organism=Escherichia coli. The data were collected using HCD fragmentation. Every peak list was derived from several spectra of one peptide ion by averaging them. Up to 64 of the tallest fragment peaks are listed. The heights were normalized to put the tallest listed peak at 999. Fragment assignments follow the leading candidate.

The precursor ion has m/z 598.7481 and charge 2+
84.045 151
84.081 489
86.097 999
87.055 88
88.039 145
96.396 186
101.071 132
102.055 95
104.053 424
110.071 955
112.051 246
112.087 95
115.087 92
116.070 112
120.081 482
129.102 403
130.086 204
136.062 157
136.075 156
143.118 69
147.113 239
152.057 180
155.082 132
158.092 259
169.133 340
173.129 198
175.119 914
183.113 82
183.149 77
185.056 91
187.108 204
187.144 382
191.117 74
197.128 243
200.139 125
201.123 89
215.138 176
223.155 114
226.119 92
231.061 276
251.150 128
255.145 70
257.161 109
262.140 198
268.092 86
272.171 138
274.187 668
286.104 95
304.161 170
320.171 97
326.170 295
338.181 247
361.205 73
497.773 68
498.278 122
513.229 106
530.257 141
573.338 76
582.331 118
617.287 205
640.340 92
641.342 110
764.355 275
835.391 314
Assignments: 175.119 (y1), 304.161 (y2), 530.257 (y4), 617.287 (y5), 764.355 (y6), 835.391 (y7), 231.061 (b2), 158.092 (y1-NH3), 513.229 (y4-NH3), 88.039 (a1), 84.045 (imm(E-H2O)), 102.055 (imm(E)), 104.053 (imm(M)), 112.087 (imm(R-NH3)), 120.081 (imm(F))
Proposed sequence: DN(+0.98)MAFSPEER, 0.99
PTMs: deamidation on N2
Elemental formula: C49H73N13O20S
Monoisotopic mass: 1195.4816 Da
Bond coverage: 7 of 9
Protein: Protein translocase subunit SecA (secA, P10408)
Residues: 189-198
Protein's organism: Escherichia coli